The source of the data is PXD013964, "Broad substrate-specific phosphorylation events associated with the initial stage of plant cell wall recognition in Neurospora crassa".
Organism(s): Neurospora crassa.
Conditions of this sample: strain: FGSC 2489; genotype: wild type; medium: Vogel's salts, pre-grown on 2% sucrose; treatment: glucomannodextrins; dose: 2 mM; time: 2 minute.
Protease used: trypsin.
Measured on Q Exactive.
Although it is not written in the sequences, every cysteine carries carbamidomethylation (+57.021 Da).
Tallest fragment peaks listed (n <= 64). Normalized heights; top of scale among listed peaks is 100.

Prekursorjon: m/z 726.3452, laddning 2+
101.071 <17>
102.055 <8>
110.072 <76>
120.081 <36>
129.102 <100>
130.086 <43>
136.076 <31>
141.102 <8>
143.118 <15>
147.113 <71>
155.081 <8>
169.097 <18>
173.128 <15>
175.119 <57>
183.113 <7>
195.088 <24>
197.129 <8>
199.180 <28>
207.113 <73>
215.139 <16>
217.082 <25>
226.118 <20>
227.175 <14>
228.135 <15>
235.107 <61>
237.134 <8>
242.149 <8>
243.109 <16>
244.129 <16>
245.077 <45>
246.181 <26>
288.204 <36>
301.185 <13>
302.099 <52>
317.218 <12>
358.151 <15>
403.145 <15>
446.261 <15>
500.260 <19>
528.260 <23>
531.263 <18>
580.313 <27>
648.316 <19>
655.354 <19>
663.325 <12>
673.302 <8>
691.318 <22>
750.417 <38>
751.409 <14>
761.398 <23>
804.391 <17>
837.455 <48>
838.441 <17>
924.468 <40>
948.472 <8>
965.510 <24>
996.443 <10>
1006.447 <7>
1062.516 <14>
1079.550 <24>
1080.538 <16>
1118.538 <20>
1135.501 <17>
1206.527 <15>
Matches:
  DEGANQSGLYELR: high
PTMs: none
Chemical formula: C60H94N18O24
Monoisotopic mass: 1450.6688 Da
Explained intensity: 30%
Cleavages seen: 9 of 12
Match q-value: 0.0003
From protein: Ubiquitin carboxyl-terminal hydrolase (NCU01919, Q7SH87)
Position in protein: 452-464
Species: Neurospora crassa
Precursor neutral mass: 1450.676 Da
Residues whose order the peaks leave open: D1-E2, G8-L9, Y10-E11
Annotation: 101.071 [Q immonium], 102.055 [E immonium], 136.076 [Y immonium], 175.119 [y1+], 217.082 [a2+], 243.109 [internal GAN], 245.077 [b2+], 288.204 [y2+], 302.099 [b3+], 580.313 [y4+], 750.417 [y6+], 837.455 [y7+], 948.472 [y8-NH3+], 965.510 [y8+], 1062.516 [y9-NH3+], 1079.550 [y9+]